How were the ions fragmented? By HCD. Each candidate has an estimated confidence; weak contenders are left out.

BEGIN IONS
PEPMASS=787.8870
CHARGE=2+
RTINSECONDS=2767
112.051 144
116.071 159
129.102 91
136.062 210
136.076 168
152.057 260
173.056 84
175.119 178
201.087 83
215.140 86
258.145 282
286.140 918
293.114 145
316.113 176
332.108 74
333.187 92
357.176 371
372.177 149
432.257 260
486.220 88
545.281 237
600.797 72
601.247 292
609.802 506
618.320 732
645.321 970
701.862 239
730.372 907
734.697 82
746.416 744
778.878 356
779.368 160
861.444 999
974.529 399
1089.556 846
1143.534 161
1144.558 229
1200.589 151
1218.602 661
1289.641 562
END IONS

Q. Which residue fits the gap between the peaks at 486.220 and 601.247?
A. Gap 115.027: aspartate (D), residue mass 115.027.

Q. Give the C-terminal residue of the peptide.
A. It is arginine (R).

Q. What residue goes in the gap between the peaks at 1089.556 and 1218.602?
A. A residue mass of 129.043, that of glutamate (E), matches the observed gap of 129.046.

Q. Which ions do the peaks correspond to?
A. 173.056 b2, 175.119 y1, 201.087 AE internal, 258.145 a3, 286.140 b3, 316.113 AED internal, 333.187 y3, 357.176 b4, 432.257 y4, 486.220 b5, 545.281 y10^2, 600.797 y11-H2O^2, 601.247 b6, 609.802 y11^2, 618.320 y6, 645.321 y12^2, 701.862 y13^2, 730.372 y14^2, 746.416 y7, 778.878 precursor-H2O^2, 779.368 precursor-NH3^2, 861.444 y8, 974.529 y9, 1089.556 y10, 1200.589 y11-H2O, 1218.602 y11, 1289.641 y12

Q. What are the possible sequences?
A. {"DGLAEDIDKGEVSAR": "99%"}

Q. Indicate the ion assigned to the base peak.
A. m/z 861.444, ion y8, the last 8 residues (DKGEVSAR), charge 1+.

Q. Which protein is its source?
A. Elongation factor 2 (EEF2, P13639), residues 611 to 625.